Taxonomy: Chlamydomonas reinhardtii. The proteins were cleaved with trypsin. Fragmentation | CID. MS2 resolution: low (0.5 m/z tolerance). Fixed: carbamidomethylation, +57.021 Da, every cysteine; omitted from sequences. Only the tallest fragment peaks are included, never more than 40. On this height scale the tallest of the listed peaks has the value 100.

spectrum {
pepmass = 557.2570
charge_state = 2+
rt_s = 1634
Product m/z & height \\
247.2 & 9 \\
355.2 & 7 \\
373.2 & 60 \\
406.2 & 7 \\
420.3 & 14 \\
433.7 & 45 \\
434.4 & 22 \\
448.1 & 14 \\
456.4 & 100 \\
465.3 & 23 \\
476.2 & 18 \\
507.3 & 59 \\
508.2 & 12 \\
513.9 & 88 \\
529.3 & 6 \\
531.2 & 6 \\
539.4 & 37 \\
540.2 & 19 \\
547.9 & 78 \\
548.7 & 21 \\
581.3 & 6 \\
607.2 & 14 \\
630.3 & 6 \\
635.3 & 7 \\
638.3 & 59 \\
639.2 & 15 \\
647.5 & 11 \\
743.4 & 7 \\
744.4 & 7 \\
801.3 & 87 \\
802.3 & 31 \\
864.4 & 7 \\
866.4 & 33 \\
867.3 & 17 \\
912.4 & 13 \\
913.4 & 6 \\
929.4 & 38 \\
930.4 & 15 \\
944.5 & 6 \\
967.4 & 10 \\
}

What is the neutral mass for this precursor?
The value is 1112.499 Da, the product of (m/z − 1.00728) and 2.

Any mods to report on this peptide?
No, there is none to report.

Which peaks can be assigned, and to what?
420.3 is y3, 507.3 is y4, 638.3 is y5, 801.3 is y6, 929.4 is y7, 465.3 is y7^2+, 513.9 is y8^2+, 476.2 is b4, 607.2 is b5, 967.4 is b8, 912.4 is y7-17, 547.9 is p-18^2+, 508.2 is y4 13C, 639.2 is y5 13C, 802.3 is y6 13C, 913.4 is y7-17 13C, 930.4 is y7 13C

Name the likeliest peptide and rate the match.
SPQYMSCIK
Certainty: 99%

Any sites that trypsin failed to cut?
None.

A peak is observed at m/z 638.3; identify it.
m/z 638.3 is due to y5, that is, the last 5 residues (MSCIK), charge 1+.

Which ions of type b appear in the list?
b4, b5 and b8.

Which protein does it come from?
U2A'/phosphoprotein 32 family A C-terminal domain-containing protein (CHLRE_16g679600v5, A0A2K3CV63), residues 26 to 34.